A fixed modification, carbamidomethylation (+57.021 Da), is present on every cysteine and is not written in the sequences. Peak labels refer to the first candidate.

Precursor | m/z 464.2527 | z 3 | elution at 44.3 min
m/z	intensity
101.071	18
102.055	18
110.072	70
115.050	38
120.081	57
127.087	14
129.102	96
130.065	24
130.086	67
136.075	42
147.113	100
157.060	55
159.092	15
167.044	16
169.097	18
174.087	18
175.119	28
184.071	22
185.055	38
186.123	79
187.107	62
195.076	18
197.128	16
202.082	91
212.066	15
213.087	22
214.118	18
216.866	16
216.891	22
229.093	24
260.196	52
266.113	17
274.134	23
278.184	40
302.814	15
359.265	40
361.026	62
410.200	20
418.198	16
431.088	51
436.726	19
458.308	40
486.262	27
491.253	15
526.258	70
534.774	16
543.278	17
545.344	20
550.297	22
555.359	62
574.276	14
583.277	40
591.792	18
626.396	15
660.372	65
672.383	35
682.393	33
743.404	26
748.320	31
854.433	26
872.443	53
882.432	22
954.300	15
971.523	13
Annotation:
  175.119 y1 +R
  458.308 y4 +GLL
  555.359 y5 +P
  278.184 y5²⁺
  626.396 y6 +A
  410.200 b4-H2O
  274.134 b5-H2O²⁺
  748.320 b7-NH3
  101.071 a1
  102.055 imm. E
  110.072 imm. H
Top candidate: QEAVHAEAPGLLR
Confidence: 0.90
Formula: C60H99N19O19; Error: -0.1 ppm; Intensity explained: 17%; Precursor neutral mass: 1389.736 Da; Order not shown by the fragments: Q1-E7, G10-L12

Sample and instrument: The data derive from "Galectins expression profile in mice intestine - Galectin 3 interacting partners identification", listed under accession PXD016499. The sample was prepared from Mus musculus. The sample: strain: C57BL/6; material: jejunum enterocytes. Cleaved with trypsin. Fragmentation: HCD.